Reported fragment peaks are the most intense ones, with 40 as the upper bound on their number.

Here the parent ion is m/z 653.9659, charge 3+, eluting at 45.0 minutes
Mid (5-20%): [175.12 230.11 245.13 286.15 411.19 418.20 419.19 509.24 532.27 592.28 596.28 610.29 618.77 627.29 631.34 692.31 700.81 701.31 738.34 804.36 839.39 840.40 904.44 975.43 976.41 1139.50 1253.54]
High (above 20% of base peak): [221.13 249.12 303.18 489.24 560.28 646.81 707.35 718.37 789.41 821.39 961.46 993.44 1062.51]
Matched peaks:
175.12 → y1 +R
303.18 → y2 +Q
418.20 → y3 +D
489.24 → y4 +A
560.28 → y5 +A
707.35 → y6 +F
821.39 → y7 +N
411.19 → y7^2
993.44 → y9 +GN[Deamidated]
245.13 → b2 +FP
509.24 → b4 +YT
610.29 → b5 +T
738.34 → b6 +Q
839.39 → b7 +T
1139.50 → b10 +QGN[Deamidated]
1253.54 → b11 +N
286.15 → y2-NH3
804.36 → y7-NH3
975.43 → y9-H2O
976.41 → y9-NH3
592.28 → b5-H2O
230.11 → int(TQ)
840.40 → b7 13C
Ranked matches:
1) FPYTTQTQGN[Deamidated]NFAADQR: 95%
Elemental formula: C85H122N24O30
Mass error: +0.0 ppm
Matched intensity: 53%
Backbone bonds with an ion: 13 of 16
Source protein: C-phycocyanin alpha subunit (cpcA, Q54715)
Neutral mass: 1958.876 Da

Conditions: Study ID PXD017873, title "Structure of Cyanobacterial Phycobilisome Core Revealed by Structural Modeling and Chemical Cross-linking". Sample organism: Synechocystis sp. PCC 6803 substr. GT-S. Sample details: treatment: BS3 chemical cross-linking. Protease: trypsin. Instrument = Q Exactive HF.